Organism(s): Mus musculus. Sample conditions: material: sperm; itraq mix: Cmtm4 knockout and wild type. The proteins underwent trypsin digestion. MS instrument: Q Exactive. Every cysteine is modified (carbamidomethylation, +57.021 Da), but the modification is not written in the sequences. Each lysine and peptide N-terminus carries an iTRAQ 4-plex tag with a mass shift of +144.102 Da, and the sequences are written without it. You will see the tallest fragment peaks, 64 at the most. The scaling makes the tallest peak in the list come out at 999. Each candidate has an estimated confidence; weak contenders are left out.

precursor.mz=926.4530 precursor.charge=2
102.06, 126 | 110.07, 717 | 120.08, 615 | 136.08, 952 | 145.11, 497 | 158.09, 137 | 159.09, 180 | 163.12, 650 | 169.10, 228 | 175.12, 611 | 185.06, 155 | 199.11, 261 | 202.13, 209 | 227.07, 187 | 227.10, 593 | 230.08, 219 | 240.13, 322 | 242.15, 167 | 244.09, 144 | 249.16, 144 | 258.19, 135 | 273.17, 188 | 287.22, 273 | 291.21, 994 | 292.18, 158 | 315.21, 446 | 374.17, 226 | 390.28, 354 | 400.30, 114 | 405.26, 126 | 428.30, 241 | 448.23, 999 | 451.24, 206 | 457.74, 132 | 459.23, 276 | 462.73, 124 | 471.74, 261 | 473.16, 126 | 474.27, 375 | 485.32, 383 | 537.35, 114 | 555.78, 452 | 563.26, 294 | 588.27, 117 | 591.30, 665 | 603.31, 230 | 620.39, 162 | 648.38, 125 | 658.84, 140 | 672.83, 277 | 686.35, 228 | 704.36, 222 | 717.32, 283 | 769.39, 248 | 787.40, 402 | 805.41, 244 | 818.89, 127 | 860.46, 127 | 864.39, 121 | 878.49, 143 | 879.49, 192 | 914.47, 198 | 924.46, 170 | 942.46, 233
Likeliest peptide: QADEEFQILAN[Deamidated]SWR
Match confidence: very high
Mass error: -0.3 ppm
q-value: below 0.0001
From protein: Dolichyl-diphosphooligosaccharide--protein glycosyltransferase subunit MAGT1 (Magt1, Q9CQY5)
Species: Mus musculus
Residues whose order the peaks leave open: A2-D3, I8-A10, S12-W13
Marked peaks:
175.12  y1
448.23  y3
563.26  y4
860.46  y7
273.17  b1
459.23  b3
588.27  b4
717.32  b5
864.39  b6
158.09  y1-NH3
102.06  imm E
120.08  imm F
159.09  imm W
145.11  cleaved tag